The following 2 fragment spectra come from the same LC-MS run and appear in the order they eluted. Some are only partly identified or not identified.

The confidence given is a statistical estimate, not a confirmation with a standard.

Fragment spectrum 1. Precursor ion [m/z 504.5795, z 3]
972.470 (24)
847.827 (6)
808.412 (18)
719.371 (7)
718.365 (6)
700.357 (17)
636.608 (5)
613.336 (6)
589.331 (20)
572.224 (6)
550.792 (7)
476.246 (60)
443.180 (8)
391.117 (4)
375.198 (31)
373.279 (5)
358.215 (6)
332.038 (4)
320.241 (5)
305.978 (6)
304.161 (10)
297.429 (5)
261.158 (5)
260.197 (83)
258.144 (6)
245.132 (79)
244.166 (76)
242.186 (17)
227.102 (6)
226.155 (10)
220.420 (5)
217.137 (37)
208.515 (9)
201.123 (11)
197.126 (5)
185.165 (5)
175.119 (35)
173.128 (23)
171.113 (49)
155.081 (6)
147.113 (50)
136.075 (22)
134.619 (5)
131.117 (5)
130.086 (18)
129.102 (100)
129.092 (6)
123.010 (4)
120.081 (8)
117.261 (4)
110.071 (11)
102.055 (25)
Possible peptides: unknown

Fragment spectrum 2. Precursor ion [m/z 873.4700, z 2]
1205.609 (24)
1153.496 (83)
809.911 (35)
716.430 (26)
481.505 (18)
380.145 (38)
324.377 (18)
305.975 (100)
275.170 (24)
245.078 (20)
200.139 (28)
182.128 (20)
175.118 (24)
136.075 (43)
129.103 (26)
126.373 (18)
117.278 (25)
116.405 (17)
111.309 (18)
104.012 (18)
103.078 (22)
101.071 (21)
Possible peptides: none found

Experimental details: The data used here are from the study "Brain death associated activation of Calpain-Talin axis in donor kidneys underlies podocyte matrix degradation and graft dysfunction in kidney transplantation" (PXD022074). The sample was sourced from Homo sapiens. The sample: run type: fraction series; material: kidney cortex biopsy, pooled; fraction: gel slice 12. The protease here was trypsin. The measurements were made on Q Exactive HF.